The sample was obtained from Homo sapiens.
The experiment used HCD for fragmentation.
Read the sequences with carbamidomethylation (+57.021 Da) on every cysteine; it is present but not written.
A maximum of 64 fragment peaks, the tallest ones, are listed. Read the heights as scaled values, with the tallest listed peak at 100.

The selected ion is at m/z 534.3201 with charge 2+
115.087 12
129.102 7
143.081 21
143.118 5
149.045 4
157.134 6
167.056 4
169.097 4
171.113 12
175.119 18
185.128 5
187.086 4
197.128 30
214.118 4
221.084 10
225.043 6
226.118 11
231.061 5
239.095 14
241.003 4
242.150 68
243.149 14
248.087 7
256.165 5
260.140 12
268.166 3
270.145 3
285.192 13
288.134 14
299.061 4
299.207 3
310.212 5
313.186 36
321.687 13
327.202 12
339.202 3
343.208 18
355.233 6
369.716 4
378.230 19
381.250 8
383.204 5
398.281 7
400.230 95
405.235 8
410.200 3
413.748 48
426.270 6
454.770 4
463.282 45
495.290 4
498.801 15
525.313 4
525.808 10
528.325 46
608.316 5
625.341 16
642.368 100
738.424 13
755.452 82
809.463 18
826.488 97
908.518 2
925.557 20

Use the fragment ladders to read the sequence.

Precursor neutral mass is 1066.626 Da (m/z 534.3201, charge state 2+).

y ladder, starting at 19.018 for water plus a proton, read from the C-terminus:
y1 175.119: +156.101 = R
y3 343.208: +168.089 = a gap that could be A + P
y4 400.230: +57.022 = G
y5 528.325: +128.095 = K
y6 642.368: +114.043 = N
y7 755.452: +113.084 = L/I
y8 826.488: +71.036 = A
y9 925.557: +99.069 = V
Subtracting the last y ion from MH+: 142.08 = tentatively A + A

For the b series, read from the N-terminus and start from a proton (1.007):
b2 143.081: +142.074 = tentatively A + A
b3 242.150: +99.069 = V
b4 313.186: +71.036 = A
b5 426.270: +113.084 = L/I

From these steps alone: (142.074 Da)VALNKG(168.089 Da)R. Leu and Ile weigh the same, so both are written L.

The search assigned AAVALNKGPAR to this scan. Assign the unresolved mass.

- AA: calculated 142.074, observed 142.074
- PA: calculated 168.090, observed 168.089
Total: 1066.625 Da calculated, 1066.626 Da from the precursor.

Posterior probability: 0.99
Fragment matches: 642.37 -> y6, 826.49 -> y8, 400.23 -> y4, 755.45 -> y7, 242.15 -> b3, 413.75 -> y8++, 528.33 -> y5, 463.28 -> y9++, 313.19 -> b4, 143.08 -> b2, 925.56 -> y9, 378.23 -> y7++, 809.46 -> y8-NH3, 175.12 -> y1, 343.21 -> y3, 625.34 -> y6-NH3, 498.80 -> y10++, 321.69 -> y6++, 285.19 -> a4, 738.42 -> y7-NH3, 171.11 -> int. AV, 115.09 -> a2, 226.12 -> int. GPA, 525.81 -> parent-NH3++, 405.24 -> y8-NH3++, 426.27 -> b5, 157.13 -> int. AL-CO, 355.23 -> int. AVAL, 143.12 -> int. AV-CO, 185.13 -> int. AL, 383.20 -> y4-NH3, 369.72 -> y7-NH3++, 525.31 -> parent-H2O++, 169.10 -> int. PA, 454.77 -> y9-NH3++